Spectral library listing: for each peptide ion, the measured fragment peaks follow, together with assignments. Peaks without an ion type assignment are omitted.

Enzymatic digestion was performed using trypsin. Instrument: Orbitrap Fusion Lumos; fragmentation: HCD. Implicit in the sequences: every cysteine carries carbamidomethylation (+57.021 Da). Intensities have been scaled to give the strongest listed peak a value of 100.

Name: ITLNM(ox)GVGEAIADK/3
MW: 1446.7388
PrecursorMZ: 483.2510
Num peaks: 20
129.101 24 y1-H2O
130.085 11 y1-NH3
147.112 19 y1
187.143 20 a2
214.117 13 internal GVG
215.138 19 b2
258.107 25 internal GEA
262.138 28 y2
333.175 55 y3
371.190 10 internal GEAI
442.264 16 b4
446.258 27 y4
517.297 36 y5
589.298 7 b5
618.323 8 a6
629.293 8 b6-NH3
646.324 16 b6
685.347 9 y7-H2O
703.357 100 y7
859.444 11 y9
P(correct): 0.99

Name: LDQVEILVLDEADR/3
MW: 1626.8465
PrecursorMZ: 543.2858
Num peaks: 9
175.118 32 y1
227.174 15 internal IL
357.173 18 b3
490.222 55 y4
585.287 29 b5
605.250 92 y5
698.367 36 b6
718.331 100 y6
817.400 61 y7
P(correct): 0.99

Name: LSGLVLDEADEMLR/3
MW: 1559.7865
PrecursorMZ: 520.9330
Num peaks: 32
173.127 6 a2
175.118 25 y1
187.070 5 internal AD
201.122 9 b2
213.158 8 internal LV
217.081 19 internal DE-CO
229.117 11 internal LD
240.133 14 b3-H2O
245.075 37 internal DE
258.143 33 b3
271.174 9 y2-NH3
288.201 19 y2
316.112 5 internal DEA
328.185 8 internal VLD
343.232 27 a4
357.211 27 internal SGLV
371.226 26 b4
419.241 35 y3
442.300 16 a5
452.283 11 b5-H2O
470.294 35 b5
530.273 11 y4-H2O
548.283 71 y4
583.379 8 b6
645.298 6 y5-H2O
663.309 100 y5
698.402 8 b7
734.345 63 y6
845.377 10 y7-H2O
863.386 27 y7
978.411 26 y8
1091.495 9 y9
P(correct): 0.99